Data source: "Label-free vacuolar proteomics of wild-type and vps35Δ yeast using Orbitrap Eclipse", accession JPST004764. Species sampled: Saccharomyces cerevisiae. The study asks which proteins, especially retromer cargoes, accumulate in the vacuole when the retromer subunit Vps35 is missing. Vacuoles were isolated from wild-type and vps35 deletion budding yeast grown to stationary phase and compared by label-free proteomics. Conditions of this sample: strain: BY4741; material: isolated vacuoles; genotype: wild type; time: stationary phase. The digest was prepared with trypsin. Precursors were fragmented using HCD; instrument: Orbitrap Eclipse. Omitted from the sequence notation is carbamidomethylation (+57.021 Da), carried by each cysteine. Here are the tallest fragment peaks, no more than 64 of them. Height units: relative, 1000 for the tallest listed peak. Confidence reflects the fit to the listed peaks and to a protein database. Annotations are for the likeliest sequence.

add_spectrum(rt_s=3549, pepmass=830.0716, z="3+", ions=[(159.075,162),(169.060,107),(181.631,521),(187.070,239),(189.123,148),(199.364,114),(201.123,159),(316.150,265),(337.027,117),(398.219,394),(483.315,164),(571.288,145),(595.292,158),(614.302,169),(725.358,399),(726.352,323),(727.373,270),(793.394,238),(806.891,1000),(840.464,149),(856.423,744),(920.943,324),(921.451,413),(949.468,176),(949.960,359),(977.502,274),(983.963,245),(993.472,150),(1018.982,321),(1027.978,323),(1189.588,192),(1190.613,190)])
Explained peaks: 159.075 is EG-CO internal, 169.060 is EG-H2O internal, 187.070 is EG internal, 189.123 is y2, 201.123 is SI internal, 316.150 is SID internal, 398.219 is b3, 595.292 is b10^2+, 725.358 is b12^2+, 727.373 is b6, 806.891 is b13^2+, 840.464 is b7, 856.423 is b14^2+, 920.943 is b15^2+, 921.451 is b15^2+ isotope, 949.468 is b16^2+, 977.502 is b8, 983.963 is b17-H2O^2+, 1189.588 is b10
Call: FLHITDIHPDPYYVEGSSIDAV, 99%
Elemental formula: C115H166N26O36
Mass error: -1.1 ppm
Intensity explained: 65%
Protein's organism: Saccharomyces cerevisiae
Neutral mass: 2487.193 Da
Peptide ends: one end was not made by the enzyme
Order not shown by the fragments: F1-H3, I4-D6, P9-D10, P11-Y12, S17-D20, A21-V22